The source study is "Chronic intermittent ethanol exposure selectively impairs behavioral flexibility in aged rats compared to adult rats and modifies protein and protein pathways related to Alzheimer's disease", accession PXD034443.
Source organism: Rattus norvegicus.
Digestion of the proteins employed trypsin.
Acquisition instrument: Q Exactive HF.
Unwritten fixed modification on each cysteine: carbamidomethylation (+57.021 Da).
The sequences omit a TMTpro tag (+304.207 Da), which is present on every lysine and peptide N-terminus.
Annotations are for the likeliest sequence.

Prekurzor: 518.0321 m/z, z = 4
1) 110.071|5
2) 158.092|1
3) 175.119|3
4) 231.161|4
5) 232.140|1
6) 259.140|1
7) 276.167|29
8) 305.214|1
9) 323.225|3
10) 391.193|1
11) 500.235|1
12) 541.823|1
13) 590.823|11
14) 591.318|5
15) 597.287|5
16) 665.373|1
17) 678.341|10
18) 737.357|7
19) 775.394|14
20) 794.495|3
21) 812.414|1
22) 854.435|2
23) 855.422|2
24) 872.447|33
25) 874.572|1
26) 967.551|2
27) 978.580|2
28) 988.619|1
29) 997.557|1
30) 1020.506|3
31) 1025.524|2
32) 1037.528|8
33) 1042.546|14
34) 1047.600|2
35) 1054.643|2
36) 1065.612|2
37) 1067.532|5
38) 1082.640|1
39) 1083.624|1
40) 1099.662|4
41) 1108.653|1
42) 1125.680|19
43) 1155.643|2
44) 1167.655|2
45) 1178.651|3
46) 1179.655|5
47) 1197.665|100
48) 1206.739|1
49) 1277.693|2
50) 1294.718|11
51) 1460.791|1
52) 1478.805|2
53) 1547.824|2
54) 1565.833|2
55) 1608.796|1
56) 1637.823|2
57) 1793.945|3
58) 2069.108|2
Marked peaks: 175.119 = y1 | 276.167 = y2 | 391.193 = y3 | 678.341 = y6 | 775.394 = y7 | 872.447 = y8 | 1608.796 = y15 | 231.161 = b1++ | 1082.640 = b7 | 541.823 = b7++ | 1197.665 = b8 | 1294.718 = b9 | 1478.805 = b11 | 1565.833 = b12 | 1793.945 = b14 | 158.092 = y1-NH3 | 259.140 = y2-NH3 | 854.435 = y8-H2O | 855.422 = y8-NH3 | 794.495 = b4-NH3 | 978.580 = b6-NH3 | 1065.612 = b7-NH3 | 1179.655 = b8-H2O | 590.823 = b8-NH3++ | 1277.693 = b9-NH3 | 1460.791 = b11-H2O | 1547.824 = b12-H2O | 1054.643 = a7 | 2069.108 = prec | 500.235 = int. PSSLD | 597.287 = int. PPSSLD | 305.214 = cleaved tag
Top candidate: RPPRPSSDPPSSLDTR - high, 99%
Chemical formula: C81[13C]7H146N26[15N]2O29; Share of listed intensity explained: 73%; Order not fixed by the main ion series: P2-S7